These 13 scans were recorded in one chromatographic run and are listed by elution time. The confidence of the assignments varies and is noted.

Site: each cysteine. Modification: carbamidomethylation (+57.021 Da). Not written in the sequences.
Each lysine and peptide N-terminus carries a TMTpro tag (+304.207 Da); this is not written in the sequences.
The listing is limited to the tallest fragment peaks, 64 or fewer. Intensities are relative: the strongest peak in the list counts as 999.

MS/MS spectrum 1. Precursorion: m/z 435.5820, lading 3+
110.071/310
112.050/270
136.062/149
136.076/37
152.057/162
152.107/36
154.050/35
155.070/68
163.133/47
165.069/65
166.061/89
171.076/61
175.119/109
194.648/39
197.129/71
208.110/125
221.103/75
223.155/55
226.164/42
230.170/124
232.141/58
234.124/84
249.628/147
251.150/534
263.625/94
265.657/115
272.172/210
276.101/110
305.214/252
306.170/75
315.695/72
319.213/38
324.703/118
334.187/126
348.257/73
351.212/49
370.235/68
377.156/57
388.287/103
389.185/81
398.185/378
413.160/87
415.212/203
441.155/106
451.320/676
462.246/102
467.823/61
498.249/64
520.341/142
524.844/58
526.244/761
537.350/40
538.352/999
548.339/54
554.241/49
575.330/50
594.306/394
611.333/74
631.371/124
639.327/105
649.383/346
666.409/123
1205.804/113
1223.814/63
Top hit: unknown

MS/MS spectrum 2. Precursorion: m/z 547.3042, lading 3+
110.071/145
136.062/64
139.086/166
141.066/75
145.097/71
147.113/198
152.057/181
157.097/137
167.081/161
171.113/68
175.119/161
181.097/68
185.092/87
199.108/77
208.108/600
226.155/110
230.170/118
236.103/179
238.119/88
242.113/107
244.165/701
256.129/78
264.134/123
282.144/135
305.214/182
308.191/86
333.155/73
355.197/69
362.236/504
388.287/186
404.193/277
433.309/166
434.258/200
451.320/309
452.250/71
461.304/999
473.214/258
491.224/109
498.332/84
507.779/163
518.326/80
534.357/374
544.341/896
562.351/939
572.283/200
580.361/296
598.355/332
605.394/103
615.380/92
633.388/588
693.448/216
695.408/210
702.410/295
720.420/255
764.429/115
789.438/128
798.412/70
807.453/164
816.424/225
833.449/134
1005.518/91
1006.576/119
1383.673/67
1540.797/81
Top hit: GSLASSRGSLASSR - toss-up, 55% or none of these - toss-up, 45%
Peak annotations:
ion	m/z
y1	175.12
cleaved tag	305.21
b1	362.24
a3	534.36
b3-H2O	544.34
b3	562.35
a4	605.39
b4-H2O	615.38
b4	633.39
b5-H2O	702.41
b5	720.42
b6-H2O	789.44
b6	807.45
y8-NH3	816.42

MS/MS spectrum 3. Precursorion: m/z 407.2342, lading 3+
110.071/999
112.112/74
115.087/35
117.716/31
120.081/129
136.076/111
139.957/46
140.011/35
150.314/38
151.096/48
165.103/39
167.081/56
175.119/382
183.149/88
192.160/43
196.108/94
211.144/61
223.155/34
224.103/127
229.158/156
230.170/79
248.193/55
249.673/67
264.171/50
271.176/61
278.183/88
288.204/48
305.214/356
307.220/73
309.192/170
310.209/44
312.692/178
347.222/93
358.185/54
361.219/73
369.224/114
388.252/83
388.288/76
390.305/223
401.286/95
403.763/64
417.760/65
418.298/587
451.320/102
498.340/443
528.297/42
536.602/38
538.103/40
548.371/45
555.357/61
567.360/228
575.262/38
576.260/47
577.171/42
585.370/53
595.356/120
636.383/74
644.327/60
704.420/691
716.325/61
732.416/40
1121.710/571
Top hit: IHS[+79.9663]PIIR - toss-up, 45% or LHS[+79.9663]PLIR - toss-up, 45%
The I/L forms fit the peaks equally well.
Peak annotations, assuming the first:
ion	m/z
immonium H	110.07
y1	175.12
int. PI-CO	183.15
int. PI	211.14
y4 2+	249.67
y2-NH3	271.18
b2 2+	278.18
y2	288.20
cleaved tag	305.21
b3-H3PO4 2+	312.69
b4-H3PO4 2+	361.22
a1	390.31
y3	401.29
b5-H3PO4 2+	417.76
b1	418.30
y4	498.34
b2	555.36
y5-H3PO4	567.36
y6-H3PO4	704.42

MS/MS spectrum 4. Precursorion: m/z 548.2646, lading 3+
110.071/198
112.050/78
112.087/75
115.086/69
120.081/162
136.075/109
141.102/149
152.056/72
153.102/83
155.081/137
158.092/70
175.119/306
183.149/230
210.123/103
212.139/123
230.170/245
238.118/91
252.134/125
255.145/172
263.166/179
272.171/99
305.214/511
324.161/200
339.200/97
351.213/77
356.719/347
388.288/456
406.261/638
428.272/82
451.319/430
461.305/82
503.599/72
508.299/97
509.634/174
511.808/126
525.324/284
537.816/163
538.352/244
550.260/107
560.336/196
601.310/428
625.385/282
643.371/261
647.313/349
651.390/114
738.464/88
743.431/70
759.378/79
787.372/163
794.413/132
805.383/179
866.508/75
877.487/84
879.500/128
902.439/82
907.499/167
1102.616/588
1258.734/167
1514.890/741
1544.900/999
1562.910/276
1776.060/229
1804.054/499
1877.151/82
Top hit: no confident match

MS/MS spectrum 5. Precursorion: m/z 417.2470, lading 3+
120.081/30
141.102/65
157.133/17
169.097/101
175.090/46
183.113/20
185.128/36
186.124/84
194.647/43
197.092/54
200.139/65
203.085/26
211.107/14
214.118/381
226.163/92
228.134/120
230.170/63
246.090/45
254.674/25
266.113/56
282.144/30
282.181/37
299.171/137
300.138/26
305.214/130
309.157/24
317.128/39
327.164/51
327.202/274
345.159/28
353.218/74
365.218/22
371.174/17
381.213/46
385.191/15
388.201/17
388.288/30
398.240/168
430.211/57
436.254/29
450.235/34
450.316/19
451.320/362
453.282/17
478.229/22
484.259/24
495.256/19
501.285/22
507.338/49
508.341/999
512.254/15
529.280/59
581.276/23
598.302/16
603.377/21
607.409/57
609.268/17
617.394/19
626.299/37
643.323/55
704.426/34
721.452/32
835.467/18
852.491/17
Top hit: no confident match

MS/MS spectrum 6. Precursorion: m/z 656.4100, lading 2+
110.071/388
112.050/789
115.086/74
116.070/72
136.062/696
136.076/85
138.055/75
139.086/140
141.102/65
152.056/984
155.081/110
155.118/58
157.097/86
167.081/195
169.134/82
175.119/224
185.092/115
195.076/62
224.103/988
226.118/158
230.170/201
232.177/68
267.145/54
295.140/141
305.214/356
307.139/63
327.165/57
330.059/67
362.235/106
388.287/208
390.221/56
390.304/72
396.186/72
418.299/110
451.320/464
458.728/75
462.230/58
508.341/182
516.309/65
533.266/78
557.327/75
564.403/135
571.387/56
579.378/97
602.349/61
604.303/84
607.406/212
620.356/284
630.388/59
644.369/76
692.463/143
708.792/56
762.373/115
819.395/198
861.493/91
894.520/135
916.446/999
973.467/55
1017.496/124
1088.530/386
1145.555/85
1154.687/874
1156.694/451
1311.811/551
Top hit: unidentified

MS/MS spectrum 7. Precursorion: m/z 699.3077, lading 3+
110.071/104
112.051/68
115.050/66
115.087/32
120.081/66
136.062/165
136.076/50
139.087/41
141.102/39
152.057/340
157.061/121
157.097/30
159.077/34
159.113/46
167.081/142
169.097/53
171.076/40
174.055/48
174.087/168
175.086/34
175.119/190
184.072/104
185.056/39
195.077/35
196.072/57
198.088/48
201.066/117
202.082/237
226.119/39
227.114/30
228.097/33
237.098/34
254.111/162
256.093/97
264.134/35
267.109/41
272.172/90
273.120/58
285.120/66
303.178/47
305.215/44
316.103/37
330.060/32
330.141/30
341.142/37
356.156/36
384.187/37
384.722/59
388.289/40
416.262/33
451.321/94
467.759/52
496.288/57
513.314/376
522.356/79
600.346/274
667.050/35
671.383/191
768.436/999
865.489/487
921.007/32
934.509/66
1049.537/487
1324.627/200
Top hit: unidentified

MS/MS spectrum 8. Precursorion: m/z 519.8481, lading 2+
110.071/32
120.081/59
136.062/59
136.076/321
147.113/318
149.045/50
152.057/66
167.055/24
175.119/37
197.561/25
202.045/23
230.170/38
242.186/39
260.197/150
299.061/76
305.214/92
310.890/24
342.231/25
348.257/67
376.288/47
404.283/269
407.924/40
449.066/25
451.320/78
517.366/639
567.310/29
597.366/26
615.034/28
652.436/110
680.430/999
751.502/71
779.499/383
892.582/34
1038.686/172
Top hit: unidentified

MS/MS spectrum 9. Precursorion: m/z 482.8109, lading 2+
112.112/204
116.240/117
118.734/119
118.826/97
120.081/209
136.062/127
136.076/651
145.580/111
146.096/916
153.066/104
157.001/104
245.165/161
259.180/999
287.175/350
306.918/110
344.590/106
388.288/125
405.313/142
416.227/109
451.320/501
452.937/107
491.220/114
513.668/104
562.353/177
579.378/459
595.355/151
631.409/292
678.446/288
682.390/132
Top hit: unidentified

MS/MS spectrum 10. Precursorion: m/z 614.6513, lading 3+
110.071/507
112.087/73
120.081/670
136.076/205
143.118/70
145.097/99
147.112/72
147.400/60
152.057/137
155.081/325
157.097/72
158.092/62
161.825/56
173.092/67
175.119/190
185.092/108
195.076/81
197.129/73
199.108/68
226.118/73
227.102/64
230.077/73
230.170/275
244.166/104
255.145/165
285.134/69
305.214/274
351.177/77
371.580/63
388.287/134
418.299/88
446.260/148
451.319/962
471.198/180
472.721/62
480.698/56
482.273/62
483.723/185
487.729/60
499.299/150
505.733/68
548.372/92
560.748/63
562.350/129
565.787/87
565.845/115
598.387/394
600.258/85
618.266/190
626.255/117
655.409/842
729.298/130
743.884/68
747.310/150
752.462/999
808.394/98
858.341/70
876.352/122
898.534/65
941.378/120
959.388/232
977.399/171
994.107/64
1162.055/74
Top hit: unassigned

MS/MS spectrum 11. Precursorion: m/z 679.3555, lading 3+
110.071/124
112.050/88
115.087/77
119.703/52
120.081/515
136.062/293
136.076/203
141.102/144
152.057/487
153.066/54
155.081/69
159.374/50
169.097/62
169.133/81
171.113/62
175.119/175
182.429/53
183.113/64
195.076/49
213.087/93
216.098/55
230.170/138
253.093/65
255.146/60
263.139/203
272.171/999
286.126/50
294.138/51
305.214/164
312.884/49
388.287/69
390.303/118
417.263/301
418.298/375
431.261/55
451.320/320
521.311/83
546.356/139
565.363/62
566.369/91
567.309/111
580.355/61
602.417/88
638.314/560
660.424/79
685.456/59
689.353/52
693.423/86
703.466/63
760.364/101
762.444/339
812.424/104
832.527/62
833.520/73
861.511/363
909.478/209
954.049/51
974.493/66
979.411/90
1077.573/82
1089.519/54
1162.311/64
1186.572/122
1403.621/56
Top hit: IQFS[+79.9663]VPAPPSQLDPR - very likely, 95%
Formula: C83[13C]7H144N21[15N]2O28P
Peak annotations:
ion	m/z
immonium F	120.08
y1	175.12
y2-NH3	255.15
y2	272.17
cleaved tag	305.21
a1	390.30
b1	418.30
b2	546.36
int. PPSQLD	638.31
b3	693.42
b4-H3PO4	762.44
y7	812.42
b5-H3PO4	861.51
y8	909.48
y10	1077.57

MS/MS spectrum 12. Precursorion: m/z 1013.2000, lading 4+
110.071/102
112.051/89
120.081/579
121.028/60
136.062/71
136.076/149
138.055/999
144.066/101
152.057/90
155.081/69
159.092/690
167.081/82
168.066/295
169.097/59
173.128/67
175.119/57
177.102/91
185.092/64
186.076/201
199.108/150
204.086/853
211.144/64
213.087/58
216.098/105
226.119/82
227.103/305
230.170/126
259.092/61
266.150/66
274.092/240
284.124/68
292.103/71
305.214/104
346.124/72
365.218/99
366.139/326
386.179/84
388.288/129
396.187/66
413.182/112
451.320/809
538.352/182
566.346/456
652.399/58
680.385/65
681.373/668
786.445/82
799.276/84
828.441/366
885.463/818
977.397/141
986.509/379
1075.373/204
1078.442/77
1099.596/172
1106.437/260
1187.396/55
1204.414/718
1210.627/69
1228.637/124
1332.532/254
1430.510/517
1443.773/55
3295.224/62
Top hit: none found

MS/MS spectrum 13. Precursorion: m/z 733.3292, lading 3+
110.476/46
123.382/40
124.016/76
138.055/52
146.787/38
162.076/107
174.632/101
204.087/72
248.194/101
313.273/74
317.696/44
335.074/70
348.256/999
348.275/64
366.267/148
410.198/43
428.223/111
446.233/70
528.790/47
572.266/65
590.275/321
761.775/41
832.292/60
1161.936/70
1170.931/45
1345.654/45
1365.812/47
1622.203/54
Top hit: unassigned

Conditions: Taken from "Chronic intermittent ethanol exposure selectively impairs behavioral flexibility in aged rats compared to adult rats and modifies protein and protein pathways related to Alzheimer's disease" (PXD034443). Organism(s): Rattus norvegicus. The sample: material: hippocampus; time: young adult (8 weeks old at start); extract: phosphopeptide enrichment; tmt mix: ethanol gavage and water gavage rats; fraction: 10. The digestion used trypsin. The instrument used was Q Exactive HF.